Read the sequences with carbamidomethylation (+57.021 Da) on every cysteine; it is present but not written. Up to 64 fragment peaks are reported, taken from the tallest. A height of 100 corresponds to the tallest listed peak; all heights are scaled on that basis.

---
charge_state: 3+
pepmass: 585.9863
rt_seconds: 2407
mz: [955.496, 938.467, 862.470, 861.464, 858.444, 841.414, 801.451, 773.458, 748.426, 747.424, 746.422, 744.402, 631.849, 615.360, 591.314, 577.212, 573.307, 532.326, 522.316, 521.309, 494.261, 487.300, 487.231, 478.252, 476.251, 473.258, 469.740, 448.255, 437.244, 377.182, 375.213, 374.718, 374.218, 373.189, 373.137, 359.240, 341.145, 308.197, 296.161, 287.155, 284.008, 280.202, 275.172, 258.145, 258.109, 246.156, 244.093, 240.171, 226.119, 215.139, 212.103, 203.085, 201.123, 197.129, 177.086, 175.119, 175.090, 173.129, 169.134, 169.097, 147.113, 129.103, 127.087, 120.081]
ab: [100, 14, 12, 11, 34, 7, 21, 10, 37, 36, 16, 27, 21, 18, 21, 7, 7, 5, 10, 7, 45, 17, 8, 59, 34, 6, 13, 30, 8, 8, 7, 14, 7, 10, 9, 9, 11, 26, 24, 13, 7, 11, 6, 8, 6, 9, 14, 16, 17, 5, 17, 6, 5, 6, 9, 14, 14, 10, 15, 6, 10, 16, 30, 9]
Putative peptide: EPAPVPPIPNEQQLAR
Chance of being right: 99%
PTMs: none
Monoisotopic mass: 1754.9315 Da
Matched intensity: 56%
Protein match: COP9 signalosome complex subunit 8 (COPS8, Q99627)
Protein positions: 184-199
Organism: Homo sapiens
Neutral mass: 1754.937 Da
Identified fragments:
  169.097 internal PA
  169.134 internal PV-CO
  175.119 y1
  197.129 internal PV
  212.103 internal PN
  244.093 internal NE
  246.156 y2
  258.109 internal EQ
  308.197 internal PPI
  341.145 internal PNE
  359.240 y3
  377.182 b4-H2O
  469.740 y8-NH3^2+
  476.251 b5-H2O
  478.252 y8^2+
  487.300 y4
  494.261 b5
  573.307 b6-H2O
  591.314 b6
  615.360 y5
  631.849 y11^2+
  744.402 y6
  773.458 a8
  801.451 b8
  841.414 y7-NH3
  858.444 y7
  938.467 y8-NH3
  955.496 y8

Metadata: The biological source of the sample is Homo sapiens. Precursor fragmentation: HCD.